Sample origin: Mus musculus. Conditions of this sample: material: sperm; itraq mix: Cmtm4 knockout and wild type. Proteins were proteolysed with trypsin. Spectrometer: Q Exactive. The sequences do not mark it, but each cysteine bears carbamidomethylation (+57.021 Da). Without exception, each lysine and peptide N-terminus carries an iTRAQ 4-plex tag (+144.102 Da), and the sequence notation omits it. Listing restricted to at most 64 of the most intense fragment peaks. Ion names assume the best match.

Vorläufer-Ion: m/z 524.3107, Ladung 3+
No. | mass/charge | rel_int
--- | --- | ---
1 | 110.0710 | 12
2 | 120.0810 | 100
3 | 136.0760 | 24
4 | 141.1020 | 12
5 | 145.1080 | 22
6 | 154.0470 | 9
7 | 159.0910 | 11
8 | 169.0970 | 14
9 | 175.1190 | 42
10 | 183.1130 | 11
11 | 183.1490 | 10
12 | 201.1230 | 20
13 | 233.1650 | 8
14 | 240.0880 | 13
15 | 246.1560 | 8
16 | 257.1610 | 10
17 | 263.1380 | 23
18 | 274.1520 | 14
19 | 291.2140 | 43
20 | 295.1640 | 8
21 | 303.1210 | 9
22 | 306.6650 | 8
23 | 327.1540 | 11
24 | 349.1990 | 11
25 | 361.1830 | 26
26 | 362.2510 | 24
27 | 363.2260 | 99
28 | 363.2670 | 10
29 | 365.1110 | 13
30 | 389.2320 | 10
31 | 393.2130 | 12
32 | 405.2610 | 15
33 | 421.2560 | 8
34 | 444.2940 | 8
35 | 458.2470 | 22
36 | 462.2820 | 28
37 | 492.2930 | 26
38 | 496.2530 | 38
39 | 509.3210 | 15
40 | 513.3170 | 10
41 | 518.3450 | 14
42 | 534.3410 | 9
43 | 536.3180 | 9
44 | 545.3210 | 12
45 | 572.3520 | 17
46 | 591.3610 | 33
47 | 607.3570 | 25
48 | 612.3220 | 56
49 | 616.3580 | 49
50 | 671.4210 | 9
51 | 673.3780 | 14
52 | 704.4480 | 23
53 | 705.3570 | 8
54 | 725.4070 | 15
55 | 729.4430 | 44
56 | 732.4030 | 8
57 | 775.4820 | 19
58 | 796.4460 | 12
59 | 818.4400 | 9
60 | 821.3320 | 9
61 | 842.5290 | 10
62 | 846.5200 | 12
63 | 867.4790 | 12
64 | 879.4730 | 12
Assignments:
y1 175.1190
y3 421.2560
y4 492.2930
y5 591.3610
y6 704.4480
y7 775.4820
y8 846.5200
b5 458.2470
b7 612.3220
b8 725.4070
b9 796.4460
b10 867.4790
y2-NH3 257.1610
F immonium 120.0810
intact tag 145.1080
Suggested sequence: AGAGGPGLAALVAFVR
How sure: secure
Chemical formula: C69[13C]3H119N20[15N]O18 | Precursor error: -0.7 ppm | Matched intensity: 33% | Cleavages seen: 9 of 15 | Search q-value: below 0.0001 | Taxon: Mus musculus | Order not shown by the fragments: A1-G5, P6-G7, F14-V15